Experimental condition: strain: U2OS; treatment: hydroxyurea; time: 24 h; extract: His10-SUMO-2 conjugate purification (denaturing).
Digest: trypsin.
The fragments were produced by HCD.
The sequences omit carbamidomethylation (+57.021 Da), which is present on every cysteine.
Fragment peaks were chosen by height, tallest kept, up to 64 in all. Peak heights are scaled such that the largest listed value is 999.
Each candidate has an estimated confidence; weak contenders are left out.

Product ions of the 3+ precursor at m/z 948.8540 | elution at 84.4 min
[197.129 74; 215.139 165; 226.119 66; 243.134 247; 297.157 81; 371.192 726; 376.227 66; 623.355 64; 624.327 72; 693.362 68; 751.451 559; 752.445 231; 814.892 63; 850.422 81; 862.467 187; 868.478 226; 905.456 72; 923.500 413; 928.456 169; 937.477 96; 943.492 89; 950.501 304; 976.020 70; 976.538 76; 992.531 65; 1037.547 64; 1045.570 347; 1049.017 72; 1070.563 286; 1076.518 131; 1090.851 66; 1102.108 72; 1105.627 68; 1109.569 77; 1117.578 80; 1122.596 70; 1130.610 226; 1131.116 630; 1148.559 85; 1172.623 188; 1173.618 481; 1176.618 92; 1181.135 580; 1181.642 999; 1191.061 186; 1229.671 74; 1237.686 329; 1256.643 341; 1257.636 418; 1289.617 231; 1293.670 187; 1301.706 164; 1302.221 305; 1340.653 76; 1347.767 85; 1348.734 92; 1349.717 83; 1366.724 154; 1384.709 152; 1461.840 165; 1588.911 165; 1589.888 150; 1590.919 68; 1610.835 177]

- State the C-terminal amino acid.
  K = lysine.

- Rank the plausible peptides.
  LEQITGLPRPEIIQWFGDTRYALK
Confidence in the match: 0.99

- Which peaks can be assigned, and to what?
  y20 2+ 13C 1181.642, b3 371.192, y20 2+ 1181.135, y6 751.451, b21 2+ 1257.636, y8 923.500, y17 2+ 1045.570, y10 1256.643, y21 2+ 1237.686, y9 1070.563, b2 243.134, y19 2+ 1130.610, y20-NH3 2+ 1172.623, a2 215.139, b14 1588.911, y22 2+ 1301.706, y11 1384.709, b12 1347.767, b23 2+ 1349.717, b6-H2O 624.327, y18 2+ 1102.108, b10 1105.627, y6 2+ 376.227

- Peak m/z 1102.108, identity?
  The peak at m/z 1102.108 is assigned to y18 2+, which represents the last 18 residues (LPRPEIIQWFGDTRYALK), charge 2+.

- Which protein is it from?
  Homeobox and leucine zipper protein Homez (HOMEZ, Q8IX15), residues 389 to 412.